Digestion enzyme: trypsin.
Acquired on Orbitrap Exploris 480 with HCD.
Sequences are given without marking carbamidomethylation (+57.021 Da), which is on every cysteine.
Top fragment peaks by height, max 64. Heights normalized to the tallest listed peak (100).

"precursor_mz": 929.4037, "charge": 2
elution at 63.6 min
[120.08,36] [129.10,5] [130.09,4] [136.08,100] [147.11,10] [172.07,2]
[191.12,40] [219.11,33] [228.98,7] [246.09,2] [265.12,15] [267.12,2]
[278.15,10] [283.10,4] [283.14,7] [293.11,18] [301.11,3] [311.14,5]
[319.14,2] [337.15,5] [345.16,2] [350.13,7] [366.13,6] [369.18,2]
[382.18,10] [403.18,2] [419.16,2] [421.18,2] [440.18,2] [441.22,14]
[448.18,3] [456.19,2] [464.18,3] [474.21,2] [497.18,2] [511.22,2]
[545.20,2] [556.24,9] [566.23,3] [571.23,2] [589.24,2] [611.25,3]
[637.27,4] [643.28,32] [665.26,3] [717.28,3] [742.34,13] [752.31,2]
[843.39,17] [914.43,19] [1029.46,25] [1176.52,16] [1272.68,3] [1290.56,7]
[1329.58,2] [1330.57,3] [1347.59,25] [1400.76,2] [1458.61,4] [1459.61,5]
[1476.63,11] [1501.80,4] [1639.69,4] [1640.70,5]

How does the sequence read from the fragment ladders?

At charge 2+, a precursor m/z of 929.4037 gives a neutral mass of 1856.793 Da.

y-ion series, C-terminus onward, starting at 19.018 (water plus a proton):
y1 147.11: +128.09 = K
y2 278.15: +131.04 = M
y3 441.22: +163.07 = Y
y4 556.24: +115.02 = D
y5 643.28: +87.04 = S
y6 742.34: +99.06 = V
y7 843.39: +101.05 = T
y8 914.43: +71.04 = A
y9 1029.46: +115.03 = D
y10 1176.52: +147.06 = F
y11 1290.56: +114.04 = N
y12 1347.59: +57.03 = G
y13 1476.63: +129.04 = E
y14 1639.69: +163.06 = Y
The whole peptide (MH+) lies 218.11 above the last y ion, matching a mass that would fit A + F

b ladder, starting at 1.007 for a proton, read from the N-terminus:
b2 219.11: +218.10 = a mass that would fit A + F
b3 382.18: +163.07 = Y
b4 511.22: +129.04 = E

Result: {218.10}YEGNFDATVSDYMK, incomplete where a mass is shown.

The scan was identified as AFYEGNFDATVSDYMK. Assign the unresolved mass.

- AF: calculated 218.106, observed 218.10
The whole peptide comes to 1856.793 Da, against 1856.793 measured.

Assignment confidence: secure
Identified fragments:
ion	m/z
y1	147.11
y2	278.15
y3	441.22
y4	556.24
y5	643.28
y6	742.34
y7	843.39
y8	914.43
y9	1029.46
y10	1176.52
y11	1290.56
y12	1347.59
y13	1476.63
y14	1639.69
b2	219.11
b3	382.18
b4	511.22
y1-H2O	129.10
y1-NH3	130.09
y12-H2O	1329.58
y12-NH3	1330.57
y13-H2O	1458.61
y13-NH3	1459.61
b6-NH3	665.26
a2	191.12
int(GN)	172.07
int(YE-CO)	265.12
int(EGN-H2O)	283.10
int(FY-CO)	283.14
int(YE)	293.11
int(EGN)	301.11
int(FY)	311.14
int(GNF)	319.14
int(YEG)	350.13
int(SDY)	366.13
int(FYE)	440.18
int(EGNF)	448.18
int(YEGN)	464.18
immonium F	120.08
immonium Y	136.08
y14 13C	1640.70